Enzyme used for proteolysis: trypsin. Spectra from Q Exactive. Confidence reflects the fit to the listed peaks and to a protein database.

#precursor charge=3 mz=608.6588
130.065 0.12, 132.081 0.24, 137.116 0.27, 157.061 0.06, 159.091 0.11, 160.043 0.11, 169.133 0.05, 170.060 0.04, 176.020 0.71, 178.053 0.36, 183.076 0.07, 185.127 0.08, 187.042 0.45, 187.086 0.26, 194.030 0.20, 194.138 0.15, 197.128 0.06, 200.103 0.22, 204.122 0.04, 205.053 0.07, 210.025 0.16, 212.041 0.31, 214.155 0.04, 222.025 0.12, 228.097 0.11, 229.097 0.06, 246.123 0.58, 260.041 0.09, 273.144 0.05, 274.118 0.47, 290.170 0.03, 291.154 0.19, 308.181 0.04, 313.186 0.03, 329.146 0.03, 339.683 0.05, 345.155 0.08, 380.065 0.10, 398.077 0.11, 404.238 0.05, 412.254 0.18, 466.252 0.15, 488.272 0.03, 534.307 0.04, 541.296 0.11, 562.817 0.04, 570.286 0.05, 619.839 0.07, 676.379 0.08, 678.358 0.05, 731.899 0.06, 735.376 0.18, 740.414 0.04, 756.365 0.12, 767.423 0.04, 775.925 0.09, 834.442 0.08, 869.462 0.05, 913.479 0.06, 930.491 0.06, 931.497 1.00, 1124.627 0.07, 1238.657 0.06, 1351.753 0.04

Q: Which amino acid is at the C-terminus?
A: R = arginine.

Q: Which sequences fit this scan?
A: SWAQLNGK[Label:13C(6)15N(2)]PVGHEGGLR[Label:13C(6)15N(4)] (high)

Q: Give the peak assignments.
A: 159.091 Imm-W; 169.133 internal PV-CO; 185.127 y1+; 194.138 internal GK[Label:13C(6)15N(2)]; 197.128 internal PV; 200.103 internal AQ; 246.123 a2+; 274.118 b2+; 308.181 internal NGK[Label:13C(6)15N(2)]; 313.186 internal AQL; 339.683 y6++; 345.155 b3+; 412.254 y4+; 466.252 y9++; 534.307 y10++; 541.296 y5+; 562.817 y11++; 619.839 y12++; 676.379 y13++; 678.358 y6+; 731.899 y14-NH3++; 735.376 y7+; 740.414 y14++; 775.925 y15++; 834.442 y8+; 913.479 y9-H2O+; 931.497 y9+; 1124.627 y11+; 1351.753 y13+

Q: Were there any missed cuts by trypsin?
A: No missed cleavages.

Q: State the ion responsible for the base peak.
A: Ion: y9+. m/z: 931.497. Corresponds to the last 9 residues (PVGHEGGLR), charge 1+.

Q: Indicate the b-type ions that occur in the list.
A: b2 and b3.